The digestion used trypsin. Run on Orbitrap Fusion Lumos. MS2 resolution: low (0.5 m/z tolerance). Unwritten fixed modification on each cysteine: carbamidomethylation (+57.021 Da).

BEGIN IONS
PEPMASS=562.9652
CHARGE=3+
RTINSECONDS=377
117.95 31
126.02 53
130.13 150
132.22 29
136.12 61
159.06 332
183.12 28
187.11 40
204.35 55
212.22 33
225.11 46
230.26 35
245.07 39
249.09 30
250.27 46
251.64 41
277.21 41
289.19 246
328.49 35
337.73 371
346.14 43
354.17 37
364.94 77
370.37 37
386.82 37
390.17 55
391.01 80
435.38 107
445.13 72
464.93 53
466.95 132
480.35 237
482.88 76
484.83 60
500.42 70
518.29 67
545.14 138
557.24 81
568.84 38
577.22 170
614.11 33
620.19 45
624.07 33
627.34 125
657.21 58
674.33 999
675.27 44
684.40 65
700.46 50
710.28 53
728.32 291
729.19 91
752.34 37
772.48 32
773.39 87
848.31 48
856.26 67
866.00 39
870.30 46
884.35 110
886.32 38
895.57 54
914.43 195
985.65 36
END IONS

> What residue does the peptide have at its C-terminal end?
Residue: arginine (R).

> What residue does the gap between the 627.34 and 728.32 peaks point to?
For a gap of 100.98, the match is threonine (T), with residue mass 101.05.

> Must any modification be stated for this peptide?
The answer is no.

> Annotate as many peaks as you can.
{"y_5": 577.22, "y_5^2": 289.19, "y_6": 674.33, "y_6^2": 337.73, "y_7": 773.39, "b_5": 627.34, "b_6": 728.32, "b_7": 914.43, "b_6-H2O": 710.28, "y_8^2 or y_4": 480.35, "p-H2O^3": 557.24, "Imm-W": 159.06, "y_6+i": 675.27, "b_6+i": 729.19}

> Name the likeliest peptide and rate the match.
DRIQNTWVPPPHAR
ID confidence: 0.99

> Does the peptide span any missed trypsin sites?
After R2; 1 in total.